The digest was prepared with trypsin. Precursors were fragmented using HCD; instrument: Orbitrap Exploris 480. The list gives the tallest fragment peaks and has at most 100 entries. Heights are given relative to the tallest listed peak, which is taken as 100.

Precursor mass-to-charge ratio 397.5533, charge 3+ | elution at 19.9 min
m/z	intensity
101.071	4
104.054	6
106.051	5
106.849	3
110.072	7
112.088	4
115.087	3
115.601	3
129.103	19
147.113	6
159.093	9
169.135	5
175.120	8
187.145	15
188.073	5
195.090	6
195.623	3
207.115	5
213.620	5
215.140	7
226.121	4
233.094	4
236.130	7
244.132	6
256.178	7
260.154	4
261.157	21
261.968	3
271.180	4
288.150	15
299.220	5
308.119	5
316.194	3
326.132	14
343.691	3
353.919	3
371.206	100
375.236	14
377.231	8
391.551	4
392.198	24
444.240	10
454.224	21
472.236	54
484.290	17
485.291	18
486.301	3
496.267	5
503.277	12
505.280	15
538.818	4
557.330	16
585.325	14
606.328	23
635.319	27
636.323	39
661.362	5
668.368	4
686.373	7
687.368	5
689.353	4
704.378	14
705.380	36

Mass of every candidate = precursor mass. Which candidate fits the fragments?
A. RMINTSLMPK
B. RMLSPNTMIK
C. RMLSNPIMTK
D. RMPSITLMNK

Answer: D, RMPSITLMNK. Matched fragment ions of the b and y series: 2 for A, 4 for B, 2 for C and 10 for D.

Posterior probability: 0.99
Fragment assignments:
- imm(M), 104.054
- imm(R-NH3), 112.088
- y1-H2O, 129.103
- y1, 147.113
- y2-NH3, 244.132
- a2, 260.154
- y2, 261.157
- b2, 288.150
- b6++, 343.691
- prec-H2O+++, 391.551
- y3, 392.198
- a4, 444.240
- b4-H2O, 454.224
- b4, 472.236
- y4, 505.280
- b5, 585.325
- y5, 606.328
- b6-H2O, 668.368
- b6, 686.373